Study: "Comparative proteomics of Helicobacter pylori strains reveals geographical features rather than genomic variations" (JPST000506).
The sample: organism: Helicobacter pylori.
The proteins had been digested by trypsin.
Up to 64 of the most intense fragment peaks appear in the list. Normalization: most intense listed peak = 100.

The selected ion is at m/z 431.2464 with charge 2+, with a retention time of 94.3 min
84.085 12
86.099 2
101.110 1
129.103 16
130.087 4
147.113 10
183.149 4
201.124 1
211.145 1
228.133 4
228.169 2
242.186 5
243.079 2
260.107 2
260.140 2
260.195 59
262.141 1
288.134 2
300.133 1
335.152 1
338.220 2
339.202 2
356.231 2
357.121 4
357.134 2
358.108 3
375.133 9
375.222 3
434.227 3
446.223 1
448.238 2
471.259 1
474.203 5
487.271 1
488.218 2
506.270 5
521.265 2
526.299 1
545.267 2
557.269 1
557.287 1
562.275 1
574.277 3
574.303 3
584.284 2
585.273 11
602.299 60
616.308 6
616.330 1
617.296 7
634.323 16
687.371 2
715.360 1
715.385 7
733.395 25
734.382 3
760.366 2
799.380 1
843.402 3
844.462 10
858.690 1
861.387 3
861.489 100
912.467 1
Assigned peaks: 147.113 y1; 260.195 y2; 375.222 y3; 506.270 y4; 634.323 y5; 733.395 y6; 228.169 b2; 356.231 b3; 487.271 b4; 602.299 b5; 715.385 b6; 129.103 y1-H2O; 130.087 y1-NH3; 242.186 y2-H2O; 616.308 y5-H2O; 617.296 y5-NH3; 211.145 b2-NH3; 338.220 b3-H2O; 339.202 b3-NH3; 584.284 b5-H2O; 585.273 b5-NH3; 574.303 a5; 861.489 precursor; 228.133 internal VQ; 260.107 internal QM; 375.133 internal QMD; 474.203 internal VQMD; 488.218 internal QMDI; 86.099 L/I immonium
Possible identities:
- KVQMDIK 0.99
Modifications: none | Calculated monoisotopic mass: 860.4790 Da | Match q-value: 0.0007 | Source protein: Small ribosomal subunit protein uS13 (rpsM, P56020) | Residues: 73-79 | Residues whose order the peaks leave open: none